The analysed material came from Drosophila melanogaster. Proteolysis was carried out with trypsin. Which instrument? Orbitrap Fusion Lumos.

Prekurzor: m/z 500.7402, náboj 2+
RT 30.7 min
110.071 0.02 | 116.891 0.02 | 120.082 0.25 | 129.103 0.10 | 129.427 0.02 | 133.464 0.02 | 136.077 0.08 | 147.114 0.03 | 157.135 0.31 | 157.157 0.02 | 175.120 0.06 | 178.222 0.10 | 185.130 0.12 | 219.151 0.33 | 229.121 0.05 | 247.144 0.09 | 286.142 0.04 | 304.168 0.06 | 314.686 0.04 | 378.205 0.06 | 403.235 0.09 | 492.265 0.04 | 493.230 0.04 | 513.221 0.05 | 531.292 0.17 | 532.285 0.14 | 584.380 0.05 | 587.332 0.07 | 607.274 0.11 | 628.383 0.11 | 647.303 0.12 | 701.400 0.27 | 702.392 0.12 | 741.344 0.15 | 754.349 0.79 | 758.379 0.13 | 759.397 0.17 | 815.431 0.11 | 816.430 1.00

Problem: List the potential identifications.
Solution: FVFNDGSSK, high, 99%

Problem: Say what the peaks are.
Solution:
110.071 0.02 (?) | 116.891 0.02 (?) | 120.082 0.25 (immonium F) | 129.103 0.10 (y1-H2O) | 129.427 0.02 (?) | 133.464 0.02 (?) | 136.077 0.08 (?) | 147.114 0.03 (y1) | 157.135 0.31 (?) | 157.157 0.02 (?) | 175.120 0.06 (?) | 178.222 0.10 (?) | 185.130 0.12 (?) | 219.151 0.33 (a2) | 229.121 0.05 (?) | 247.144 0.09 (b2) | 286.142 0.04 (?) | 304.168 0.06 (?) | 314.686 0.04 (?) | 378.205 0.06 (y4) | 403.235 0.09 (?) | 492.265 0.04 (?) | 493.230 0.04 (y5) | 513.221 0.05 (?) | 531.292 0.17 (?) | 532.285 0.14 (?) | 584.380 0.05 (?) | 587.332 0.07 (?) | 607.274 0.11 (y6) | 628.383 0.11 (?) | 647.303 0.12 (?) | 701.400 0.27 (?) | 702.392 0.12 (?) | 741.344 0.15 (?) | 754.349 0.79 (y7) | 758.379 0.13 (?) | 759.397 0.17 (?) | 815.431 0.11 (?) | 816.430 1.00 (?)
Likely interfering peptide: ALDGLQVER (2+), giving 175.120 y1; 185.130 b2; 403.235 y3; 531.292 y4; 701.400 y6; 816.430 y7